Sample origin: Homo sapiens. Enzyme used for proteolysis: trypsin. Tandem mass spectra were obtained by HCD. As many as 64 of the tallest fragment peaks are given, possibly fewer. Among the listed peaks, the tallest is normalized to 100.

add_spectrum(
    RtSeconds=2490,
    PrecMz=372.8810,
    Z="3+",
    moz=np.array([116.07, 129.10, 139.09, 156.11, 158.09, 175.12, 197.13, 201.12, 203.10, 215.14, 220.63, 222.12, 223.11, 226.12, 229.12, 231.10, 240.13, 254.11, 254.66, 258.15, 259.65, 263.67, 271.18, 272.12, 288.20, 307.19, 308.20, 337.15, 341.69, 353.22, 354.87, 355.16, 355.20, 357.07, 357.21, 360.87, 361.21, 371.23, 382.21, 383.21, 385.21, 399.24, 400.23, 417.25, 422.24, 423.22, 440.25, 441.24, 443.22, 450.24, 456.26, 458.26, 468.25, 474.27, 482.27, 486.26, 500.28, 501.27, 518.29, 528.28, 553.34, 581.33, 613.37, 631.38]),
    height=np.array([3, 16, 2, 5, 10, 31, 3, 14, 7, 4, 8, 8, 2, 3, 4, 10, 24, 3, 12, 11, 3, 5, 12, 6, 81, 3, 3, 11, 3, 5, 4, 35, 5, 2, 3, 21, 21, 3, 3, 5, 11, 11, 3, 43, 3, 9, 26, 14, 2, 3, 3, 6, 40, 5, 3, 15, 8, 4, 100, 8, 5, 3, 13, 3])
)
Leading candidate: EKDILTELR (confidence 0.99)
Share of listed intensity explained: 66%
Cleavages seen: 6 of 8
From protein: E3 ubiquitin-protein ligase TRIM69 (TRIM69, Q86WT6)
Species: Homo sapiens
Observed mass: 1115.621 Da
Residues the ladder does not order: E1-K2, D3-I4
Ions assigned: 518.29 is y4 | 288.20 is y2 | 417.25 is y3 | 468.25 is b4-H2O | 355.16 is b3-H2O | 175.12 is y1 | 240.13 is b2-H2O | 486.26 is b4 | 201.12 is int. DI-CO | 613.37 is y5-H2O | 271.18 is y2-NH3 | 399.24 is y3-H2O | 258.15 is b2 | 231.10 is int. TE | 158.09 is y1-NH3 | 500.28 is y4-H2O | 203.10 is int. TE-CO | 458.26 is a4 | 215.14 is int. LT | 229.12 is int. DI | 197.13 is int. LT-H2O | 259.65 is y4++ | 631.38 is y5 | 341.69 is b6-H2O++ | 581.33 is b5-H2O | 357.21 is int. KDI | 307.19 is y5-H2O++